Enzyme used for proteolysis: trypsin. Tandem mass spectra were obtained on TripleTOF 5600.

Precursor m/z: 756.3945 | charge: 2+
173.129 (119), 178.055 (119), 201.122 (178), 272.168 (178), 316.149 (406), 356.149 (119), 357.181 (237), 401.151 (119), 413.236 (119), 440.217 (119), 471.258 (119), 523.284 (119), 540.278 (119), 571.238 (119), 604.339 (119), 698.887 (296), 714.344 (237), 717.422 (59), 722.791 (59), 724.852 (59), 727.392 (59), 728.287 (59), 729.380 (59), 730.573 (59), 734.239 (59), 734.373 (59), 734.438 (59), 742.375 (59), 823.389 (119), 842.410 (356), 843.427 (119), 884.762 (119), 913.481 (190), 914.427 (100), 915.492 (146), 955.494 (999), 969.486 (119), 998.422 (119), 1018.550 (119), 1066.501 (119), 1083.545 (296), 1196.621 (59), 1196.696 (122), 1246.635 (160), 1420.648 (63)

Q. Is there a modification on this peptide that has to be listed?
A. No, nothing to report.

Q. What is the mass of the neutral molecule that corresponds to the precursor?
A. Mass (neutral) 1510.774 Da, computed as (m/z − 1.00728) × 2.

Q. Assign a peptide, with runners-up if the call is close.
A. SLDLQIQDQQAPR 0.99

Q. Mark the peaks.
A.
173.129 → a2
201.122 → b2
272.168 → y2
316.149 → b3
471.258 → y4
714.344 → y6
842.410 → y7
955.494 → y8
1066.501 → y9-NH3
1083.545 → y9
1196.621 → y10

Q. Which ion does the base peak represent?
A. For m/z 955.494, the assignment is y8: the last 8 residues (IQDQQAPR), charge 1+.

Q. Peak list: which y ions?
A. y2, y4, y6, y7, y8, y9 and y10.

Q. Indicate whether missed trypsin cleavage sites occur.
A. Missed cleavages: none.

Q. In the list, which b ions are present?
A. b2 and b3.